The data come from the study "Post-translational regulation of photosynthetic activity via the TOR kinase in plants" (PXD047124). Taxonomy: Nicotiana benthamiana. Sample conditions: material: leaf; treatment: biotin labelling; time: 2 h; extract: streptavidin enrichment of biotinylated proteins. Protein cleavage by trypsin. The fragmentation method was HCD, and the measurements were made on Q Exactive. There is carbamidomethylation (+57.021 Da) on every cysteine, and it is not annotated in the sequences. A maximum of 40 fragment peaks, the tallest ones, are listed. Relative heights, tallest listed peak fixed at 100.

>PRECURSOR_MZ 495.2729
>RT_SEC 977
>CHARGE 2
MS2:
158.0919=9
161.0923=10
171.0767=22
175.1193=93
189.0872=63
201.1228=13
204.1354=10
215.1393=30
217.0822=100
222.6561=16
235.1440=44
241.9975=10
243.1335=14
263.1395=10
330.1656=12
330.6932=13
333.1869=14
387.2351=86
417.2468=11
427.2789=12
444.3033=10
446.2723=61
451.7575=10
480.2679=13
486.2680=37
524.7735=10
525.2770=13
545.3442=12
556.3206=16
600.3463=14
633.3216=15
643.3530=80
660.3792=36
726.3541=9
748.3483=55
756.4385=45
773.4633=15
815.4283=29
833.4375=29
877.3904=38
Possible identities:
1) SEISELRR	80%
Peak annotations: y1-NH3 (158.0919), y1 (175.1193), a2 (189.0872), internal IS (201.1228), internal EI-CO (215.1393), b2 (217.0822), internal EI (243.1335), b3 (330.1656), y5 2+ (330.6932), y6 2+ (387.2351), y3-NH3 (427.2789), y3 (444.3033), y7 2+ (451.7575), precursor-H2O 2+ (486.2680), y4-NH3 (556.3206), y5-NH3 (643.3530), y5 (660.3792), y6-NH3 (756.4385), y6 (773.4633), b7 (815.4283)